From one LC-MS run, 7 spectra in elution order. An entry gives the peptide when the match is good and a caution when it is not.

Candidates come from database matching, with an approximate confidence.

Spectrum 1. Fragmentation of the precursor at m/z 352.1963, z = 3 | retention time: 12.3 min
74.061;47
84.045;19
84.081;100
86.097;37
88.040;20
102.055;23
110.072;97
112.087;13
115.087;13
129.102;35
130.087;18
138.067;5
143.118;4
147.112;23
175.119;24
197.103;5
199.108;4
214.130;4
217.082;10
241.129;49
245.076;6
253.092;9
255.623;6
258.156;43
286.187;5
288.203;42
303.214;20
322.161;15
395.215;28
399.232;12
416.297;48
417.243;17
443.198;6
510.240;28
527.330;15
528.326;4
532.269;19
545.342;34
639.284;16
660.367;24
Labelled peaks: 147.112 is y1, 74.061 is y1^2, 303.214 is y2, 416.297 is y3, 545.342 is y4, 660.367 is y5, 258.156 is b2, 395.215 is b3, 510.240 is b4, 255.623 is b4^2, 639.284 is b5, 129.102 is y1-18, 130.087 is y1-17, 286.187 is y2-17, 527.330 is y4-18, 241.129 is b2-17, 217.082 is internal DE-28, 245.076 is internal DE, 253.092 is internal HD, 399.232 is internal EIR, 84.045 is immonium E-18, 84.081 is immonium K-17, 86.097 is immonium L/I, 88.040 is immonium D, 102.055 is immonium E, 110.072 is immonium H, 112.087 is immonium R-17
Match: TRHDEIRK
Est. probability: 99%

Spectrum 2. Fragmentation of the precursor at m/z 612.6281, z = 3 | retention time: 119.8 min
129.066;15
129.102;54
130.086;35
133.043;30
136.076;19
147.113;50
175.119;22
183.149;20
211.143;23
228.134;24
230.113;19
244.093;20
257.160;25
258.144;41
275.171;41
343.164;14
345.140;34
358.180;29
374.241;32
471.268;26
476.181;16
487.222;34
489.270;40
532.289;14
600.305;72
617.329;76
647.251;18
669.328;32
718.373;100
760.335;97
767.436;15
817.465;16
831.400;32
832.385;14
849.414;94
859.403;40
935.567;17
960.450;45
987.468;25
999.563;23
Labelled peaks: 147.113 is y1, 275.171 is y2, 374.241 is y3, 489.270 is y4, 617.329 is y5, 718.373 is y6, 849.414 is y7, 211.143 is b2, 471.268 is b4, 600.305 is b5, 760.335 is b6, 859.403 is b7, 987.468 is b8, 129.102 is y1-18, 130.086 is y1-17, 257.160 is y2-18, 258.144 is y2-17, 831.400 is y7-18, 832.385 is y7-17, 960.450 is y8-17, 183.149 is a2, 228.134 is internal VQ, 230.113 is internal TQ, 244.093 is internal QD, 345.140 is internal TQD, 358.180 is internal PLM[Oxidation], 476.181 is internal MTQD, 487.222 is internal PLM[Oxidation]E, 647.251 is internal PLM[Oxidation]EC[Carbamidomethyl], 133.043 is immonium C(cam)
Match: LPLM[Oxidation]EC[Carbamidomethyl]VQMTQDVQK
Est. probability: 98%

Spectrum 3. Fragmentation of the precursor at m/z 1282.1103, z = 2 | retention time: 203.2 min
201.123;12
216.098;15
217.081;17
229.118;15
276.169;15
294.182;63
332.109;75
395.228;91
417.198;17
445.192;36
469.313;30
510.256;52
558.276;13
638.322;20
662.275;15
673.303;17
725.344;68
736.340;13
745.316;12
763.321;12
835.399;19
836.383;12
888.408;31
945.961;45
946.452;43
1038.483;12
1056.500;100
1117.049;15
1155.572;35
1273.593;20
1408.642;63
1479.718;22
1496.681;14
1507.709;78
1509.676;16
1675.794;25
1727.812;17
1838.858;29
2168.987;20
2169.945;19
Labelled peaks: 294.182 is y2, 395.228 is y3, 510.256 is y4, 638.322 is y5, 725.344 is y6, 888.408 is y7, 1056.500 is y9, 1155.572 is y10, 945.961 is y16^2, 217.081 is b2, 332.109 is b3, 445.192 is b4, 558.276 is b5, 673.303 is b6, 1408.642 is b12, 1507.709 is b13, 1675.794 is b15, 1838.858 is b16, 2168.987 is b19, 276.169 is y2-18, 1038.483 is y9-18, 417.198 is a4, 1479.718 is a13, 1273.593 is precursor-17^2, 201.123 is internal DL-28, 216.098 is internal SQ, 229.118 is internal DL, 662.275 is internal PAYSQD
Match: SEDLLDYGPFRDVPAYSQDTFK
Est. probability: 98%

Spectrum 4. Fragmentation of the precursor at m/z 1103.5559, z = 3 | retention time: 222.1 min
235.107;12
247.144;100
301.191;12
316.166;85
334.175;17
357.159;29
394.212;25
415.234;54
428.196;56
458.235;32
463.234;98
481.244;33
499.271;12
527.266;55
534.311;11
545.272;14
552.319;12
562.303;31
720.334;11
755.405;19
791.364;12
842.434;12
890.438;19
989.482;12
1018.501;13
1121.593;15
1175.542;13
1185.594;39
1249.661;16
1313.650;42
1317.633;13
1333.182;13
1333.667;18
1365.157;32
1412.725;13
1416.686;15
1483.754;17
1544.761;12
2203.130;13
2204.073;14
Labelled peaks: 458.235 is y4, 545.272 is y5, 755.405 is y7, 842.434 is y8, 1185.594 is y11, 1313.650 is y13, 1412.725 is y14, 1483.754 is y15, 247.144 is b2, 394.212 is b3, 481.244 is b4, 1121.593 is y11-64, 1249.661 is y13-64, 463.234 is b4-18, 562.303 is b5-18, 1018.501 is b20-17^2, 2204.073 is b22-17, 1317.633 is b26-17^2, 235.107 is internal FS, 316.166 is internal VFS-18, 334.175 is internal VFS, 357.159 is internal PQM, 428.196 is internal PQMA, 527.266 is internal PQMAV
Match: FVFSVPQMAVPEGDLHAAVGAPVM[Oxidation]SPLSPGER
Est. probability: 90%

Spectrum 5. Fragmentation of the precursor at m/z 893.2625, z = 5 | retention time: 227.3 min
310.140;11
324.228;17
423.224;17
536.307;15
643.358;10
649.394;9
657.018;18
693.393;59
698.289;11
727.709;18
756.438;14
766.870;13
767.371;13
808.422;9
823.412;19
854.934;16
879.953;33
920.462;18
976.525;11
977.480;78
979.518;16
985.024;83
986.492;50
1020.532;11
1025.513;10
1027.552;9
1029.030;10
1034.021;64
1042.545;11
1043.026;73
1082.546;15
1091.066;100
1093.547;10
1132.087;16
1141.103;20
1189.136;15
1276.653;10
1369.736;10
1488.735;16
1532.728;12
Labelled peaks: 693.393 is y6, 808.422 is y7, 1093.547 is y10, 1532.728 is y14, 766.870 is y14^2, 823.412 is y15^2, 879.953 is y16^2, 985.024 is y18^2, 657.018 is y18^3, 1042.545 is y19^2, 1091.066 is y20^2, 727.709 is y20^3, 1189.136 is y22^2, 1025.513 is y28^3, 986.492 is b17^2, 1043.026 is b18^2, 1141.103 is b20^2, 976.525 is y18-17^2, 1027.552 is b9-18, 1369.736 is b12-18, 854.934 is b15-18^2, 920.462 is b16-18^2, 977.480 is b17-18^2, 1034.021 is b18-18^2, 1082.546 is b19-18^2, 1132.087 is b20-18^2, 310.140 is internal PDP, 324.228 is internal PIL, 423.224 is internal PDPI, 536.307 is internal PDPIL, 649.394 is internal PDPILL, 767.371 is y14^2 13C
Match: EPILNIHDLTQIHSDMNLPVPDPILLTNSHDGLDGPTYKK at M+1
Est. probability: 90%

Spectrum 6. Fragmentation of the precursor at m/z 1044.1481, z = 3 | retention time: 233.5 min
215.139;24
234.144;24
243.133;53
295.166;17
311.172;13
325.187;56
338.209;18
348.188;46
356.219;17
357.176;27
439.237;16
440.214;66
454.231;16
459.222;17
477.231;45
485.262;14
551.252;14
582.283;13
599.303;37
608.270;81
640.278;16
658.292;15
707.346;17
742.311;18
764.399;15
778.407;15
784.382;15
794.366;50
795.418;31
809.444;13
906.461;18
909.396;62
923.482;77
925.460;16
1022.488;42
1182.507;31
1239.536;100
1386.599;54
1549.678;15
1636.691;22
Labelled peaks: 234.144 is y2, 348.188 is y3, 477.231 is y4, 608.270 is y5, 707.346 is y6, 794.366 is y7, 909.396 is y8, 1022.488 is y9, 1182.507 is y10, 1239.536 is y11, 1386.599 is y12, 1549.678 is y13, 1636.691 is y14, 243.133 is b2, 356.219 is b3, 485.262 is b4, 599.303 is b5, 795.418 is b7, 923.482 is b8, 459.222 is y4-18, 338.209 is b3-18, 582.283 is b5-17, 778.407 is b7-17, 906.461 is b8-17, 215.139 is a2, 311.172 is internal NPV, 325.187 is internal PVQ, 357.176 is internal LEN, 440.214 is internal ENPV, 454.231 is internal LENP
Match: ELLENPVQPINDMSYFGC[Carbamidomethyl]LDSVMENSK at M+1
Est. probability: 90%

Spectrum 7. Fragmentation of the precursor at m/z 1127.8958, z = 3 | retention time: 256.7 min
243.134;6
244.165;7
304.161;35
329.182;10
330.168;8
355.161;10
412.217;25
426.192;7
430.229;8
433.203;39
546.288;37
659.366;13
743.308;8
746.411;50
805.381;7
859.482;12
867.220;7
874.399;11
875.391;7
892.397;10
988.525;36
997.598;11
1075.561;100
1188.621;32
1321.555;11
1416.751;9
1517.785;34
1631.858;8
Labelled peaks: 304.161 is y2, 433.203 is y3, 546.288 is y4, 659.366 is y5, 746.411 is y6, 859.482 is y7, 988.525 is y8, 1075.561 is y9, 1416.751 is y12, 1517.785 is y13, 329.182 is b3, 430.229 is b4, 805.381 is b7, 892.397 is b8, 412.217 is b4-18, 874.399 is b8-18, 875.391 is b8-17, 243.134 is internal EL, 330.168 is internal ITD, 355.161 is internal PQE
Match: VQTTPDYSPQEAFTNAITDLISELSLLEER at M+1
Est. probability: 60%
Alternatives: VQTTPDYSPQEAFTN[Deamidated]AITDLISELSLLEER (20%); VQTTPDYSPQ[Deamidated]EAFTNAITDLISELSLLEER (10%)

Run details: Sampled organism(s): Homo sapiens. Experimental condition: material: cell line; strain: OVKATE. The digestion used trypsin. Fragmentation | HCD.